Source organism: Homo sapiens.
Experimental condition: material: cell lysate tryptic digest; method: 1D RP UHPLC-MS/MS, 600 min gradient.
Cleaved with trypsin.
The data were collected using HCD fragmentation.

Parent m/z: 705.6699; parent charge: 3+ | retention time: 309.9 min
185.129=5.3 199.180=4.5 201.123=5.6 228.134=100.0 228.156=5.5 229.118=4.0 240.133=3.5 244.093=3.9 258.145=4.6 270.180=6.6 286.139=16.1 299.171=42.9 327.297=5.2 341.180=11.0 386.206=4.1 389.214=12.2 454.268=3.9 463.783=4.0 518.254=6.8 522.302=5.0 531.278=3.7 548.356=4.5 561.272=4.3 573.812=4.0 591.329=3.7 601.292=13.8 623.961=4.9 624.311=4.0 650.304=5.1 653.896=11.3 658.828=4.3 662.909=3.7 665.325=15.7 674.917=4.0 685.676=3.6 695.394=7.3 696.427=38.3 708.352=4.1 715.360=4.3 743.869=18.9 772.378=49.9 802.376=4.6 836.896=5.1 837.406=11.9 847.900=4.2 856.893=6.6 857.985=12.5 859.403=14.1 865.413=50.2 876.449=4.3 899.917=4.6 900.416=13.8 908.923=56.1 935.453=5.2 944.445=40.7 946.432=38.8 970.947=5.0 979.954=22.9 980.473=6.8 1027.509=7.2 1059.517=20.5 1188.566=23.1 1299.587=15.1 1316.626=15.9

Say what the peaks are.
b2 (228.13) | y17(2+) (908.92) | y16(2+) (865.41) | y14(2+) (772.38) | b3 (299.17) | y18(2+) (944.45) | y8 (946.43) | y10 (1188.57) | y19(2+) (979.95) | y9 (1059.52) | y13(2+) (743.87) | y11 (1316.63) | y5 (665.33) | y11-NH3 (1299.59) | y7 (859.40) | y17-NH3(2+) (900.42) | y3 (389.21) | y4 (518.25) | y16-NH3(2+) (856.89) | internal LS (201.12) | y18-H2O(2+) (935.45) | y11-NH3(2+) (650.30) | y15(2+) (836.90) | y19-H2O(2+) (970.95) | y6 (802.38) | y2-NH3 (258.15) | y17-H2O(2+) (899.92) | y11(2+) (658.83) | y12(2+) (715.36) | b4 (386.21) | internal EN (244.09)

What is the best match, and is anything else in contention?
[Carbamyl]-LAASGEGGLQELSGHFENQK
Est. probability: 0.90

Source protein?
Drebrin (DBN1, Q16643), residues 43 to 62.